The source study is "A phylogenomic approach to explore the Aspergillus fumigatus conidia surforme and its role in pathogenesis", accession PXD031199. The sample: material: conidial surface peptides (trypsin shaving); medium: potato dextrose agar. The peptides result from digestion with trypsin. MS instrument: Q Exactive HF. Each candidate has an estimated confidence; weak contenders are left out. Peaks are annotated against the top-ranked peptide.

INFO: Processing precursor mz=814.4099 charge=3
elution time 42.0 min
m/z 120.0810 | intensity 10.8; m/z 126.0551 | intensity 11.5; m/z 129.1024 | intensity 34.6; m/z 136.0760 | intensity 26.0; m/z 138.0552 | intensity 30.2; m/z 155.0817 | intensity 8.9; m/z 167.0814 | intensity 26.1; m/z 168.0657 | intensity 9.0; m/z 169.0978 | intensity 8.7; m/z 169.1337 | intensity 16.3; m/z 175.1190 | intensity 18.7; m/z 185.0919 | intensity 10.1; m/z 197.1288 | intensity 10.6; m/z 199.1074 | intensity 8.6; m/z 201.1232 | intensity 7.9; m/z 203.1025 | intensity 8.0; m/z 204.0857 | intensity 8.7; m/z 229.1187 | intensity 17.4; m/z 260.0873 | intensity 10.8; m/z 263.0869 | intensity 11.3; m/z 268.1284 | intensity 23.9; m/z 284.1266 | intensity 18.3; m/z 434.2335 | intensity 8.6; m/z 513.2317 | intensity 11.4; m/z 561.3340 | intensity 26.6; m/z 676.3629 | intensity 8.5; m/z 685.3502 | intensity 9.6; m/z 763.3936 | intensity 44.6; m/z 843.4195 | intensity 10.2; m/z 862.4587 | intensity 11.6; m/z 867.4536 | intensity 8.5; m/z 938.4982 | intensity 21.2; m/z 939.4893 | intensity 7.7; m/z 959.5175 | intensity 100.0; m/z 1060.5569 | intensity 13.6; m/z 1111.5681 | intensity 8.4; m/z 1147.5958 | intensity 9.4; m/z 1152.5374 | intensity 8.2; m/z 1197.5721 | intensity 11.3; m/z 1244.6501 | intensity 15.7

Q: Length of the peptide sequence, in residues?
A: Its length is 25 residues.

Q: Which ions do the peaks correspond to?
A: [(155.08, "internal-PG"), (167.08, "internal-PS-H2O"), (169.10, "internal-PA"), (169.13, "internal-PV-CO"), (175.12, "y1"), (185.09, "internal-PS"), (197.13, "internal-PV"), (199.11, "internal-TP"), (201.12, "internal-SL"), (203.10, "internal-TT"), (260.09, "b3"), (513.23, "b6"), (561.33, "y5"), (676.36, "y6"), (763.39, "y7"), (843.42, "b9"), (862.46, "y8"), (959.52, "y9"), (1060.56, "y10"), (1147.60, "y11"), (1197.57, "b13"), (1244.65, "y12")]

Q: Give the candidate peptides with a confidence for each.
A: SGDPGVKTTPADAPSTPVSDSSLVR (confidence 0.99)